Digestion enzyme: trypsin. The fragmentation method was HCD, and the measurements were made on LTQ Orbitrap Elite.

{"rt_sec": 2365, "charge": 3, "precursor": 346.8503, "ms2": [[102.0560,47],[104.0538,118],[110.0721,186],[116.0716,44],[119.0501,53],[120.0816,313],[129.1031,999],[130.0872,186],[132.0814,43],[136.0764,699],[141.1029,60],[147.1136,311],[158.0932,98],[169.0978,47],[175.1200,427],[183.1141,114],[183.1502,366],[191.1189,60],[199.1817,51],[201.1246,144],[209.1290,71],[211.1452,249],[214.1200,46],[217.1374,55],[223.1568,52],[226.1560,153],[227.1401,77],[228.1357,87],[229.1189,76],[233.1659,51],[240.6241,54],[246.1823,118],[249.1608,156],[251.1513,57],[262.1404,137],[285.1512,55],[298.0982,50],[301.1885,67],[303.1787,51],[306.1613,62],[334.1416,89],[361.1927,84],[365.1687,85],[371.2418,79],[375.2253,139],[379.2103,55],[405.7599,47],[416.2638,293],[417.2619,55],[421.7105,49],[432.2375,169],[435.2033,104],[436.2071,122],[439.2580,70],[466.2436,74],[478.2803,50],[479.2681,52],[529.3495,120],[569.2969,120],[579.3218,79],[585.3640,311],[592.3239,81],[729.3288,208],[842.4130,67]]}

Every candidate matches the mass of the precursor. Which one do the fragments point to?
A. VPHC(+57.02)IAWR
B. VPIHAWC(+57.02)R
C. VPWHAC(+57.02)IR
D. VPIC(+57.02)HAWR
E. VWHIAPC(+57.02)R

(D)
Matched b and y ions stand at 5 for A, 5 for B, 3 for C, 8 for D and 1 for E.

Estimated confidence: very high
Explained peaks: y1 at 175.12 | y5 at 729.33 | Imm-H at 110.07 | y3 at 432.24 | y4 at 569.30 | y1-NH3 at 158.09 | y5++ at 365.17 | y6 at 842.41 | y4++ at 285.15 | y6++ at 421.71